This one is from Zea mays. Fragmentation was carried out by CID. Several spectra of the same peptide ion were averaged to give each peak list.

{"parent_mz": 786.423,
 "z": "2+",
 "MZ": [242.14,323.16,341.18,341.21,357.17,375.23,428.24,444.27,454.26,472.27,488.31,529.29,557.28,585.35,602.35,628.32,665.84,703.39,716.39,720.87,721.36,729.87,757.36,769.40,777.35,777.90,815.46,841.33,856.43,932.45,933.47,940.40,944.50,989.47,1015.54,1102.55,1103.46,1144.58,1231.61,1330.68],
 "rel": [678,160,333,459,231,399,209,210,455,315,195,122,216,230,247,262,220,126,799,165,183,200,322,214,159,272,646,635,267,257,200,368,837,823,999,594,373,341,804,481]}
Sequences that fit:
- LQVSEAEVNNISIR: very high, 99%
Formula: C66H114N20O24
Calculated monoisotopic mass: 1570.8315 Da
Intensity explained: 62%
Cleavages seen: 11 of 13
Stretches of unproven order: S12-R14
Matched peaks: 242.14 [b2], 341.21 [b3], 375.23 [y3], 428.24 [b4], 488.31 [y4], 529.29 [a5], 557.28 [b5], 602.35 [y5], 628.32 [b6], 665.84 [y12++], 716.39 [y6], 720.87 [y13-H2O++], 721.36 [y13-NH3++], 729.87 [y13++], 757.36 [b7], 777.90 [parent-NH3++], 815.46 [y7], 856.43 [b8], 944.50 [y8], 1015.54 [y9], 1144.58 [y10], 1231.61 [y11], 1330.68 [y12]